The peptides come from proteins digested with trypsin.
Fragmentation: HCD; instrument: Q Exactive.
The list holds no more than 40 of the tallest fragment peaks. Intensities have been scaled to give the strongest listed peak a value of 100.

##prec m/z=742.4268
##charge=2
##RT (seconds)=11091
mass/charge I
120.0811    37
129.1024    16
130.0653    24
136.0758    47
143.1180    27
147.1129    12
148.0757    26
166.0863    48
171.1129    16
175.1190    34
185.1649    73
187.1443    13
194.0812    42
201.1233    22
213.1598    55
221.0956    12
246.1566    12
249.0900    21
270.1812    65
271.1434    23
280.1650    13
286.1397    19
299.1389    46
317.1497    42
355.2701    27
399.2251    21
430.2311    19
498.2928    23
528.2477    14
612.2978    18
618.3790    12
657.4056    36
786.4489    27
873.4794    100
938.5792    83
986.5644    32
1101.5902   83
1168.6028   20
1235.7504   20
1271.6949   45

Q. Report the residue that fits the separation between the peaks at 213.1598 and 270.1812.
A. Taking the difference yields 57.0214, in agreement with glycine (G), residue mass 57.0215.

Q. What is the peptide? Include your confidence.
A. VLGIDISEGALAVAR, 99%

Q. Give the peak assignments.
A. 175.1190 -> y1 +R, 246.1566 -> y2 +A, 657.4056 -> y7, 786.4489 -> y8 +E, 873.4794 -> y9 +S, 986.5644 -> y10 +I, 1101.5902 -> y11 +D, 1271.6949 -> y13 +GI, 213.1598 -> b2 +VL, 270.1812 -> b3 +G, 498.2928 -> b5 +ID, 185.1649 -> a2, 143.1180 -> LG-28 internal, 171.1129 -> LG internal, 201.1233 -> IS internal, 286.1397 -> GID internal, 399.2251 -> LGID internal

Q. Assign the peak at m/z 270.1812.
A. That's b3 at m/z 270.1812, in other words the first 3 residues (VLG), charge 1+.

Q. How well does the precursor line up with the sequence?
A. Error in ppm: -1.0 (calculated m/z 742.4276).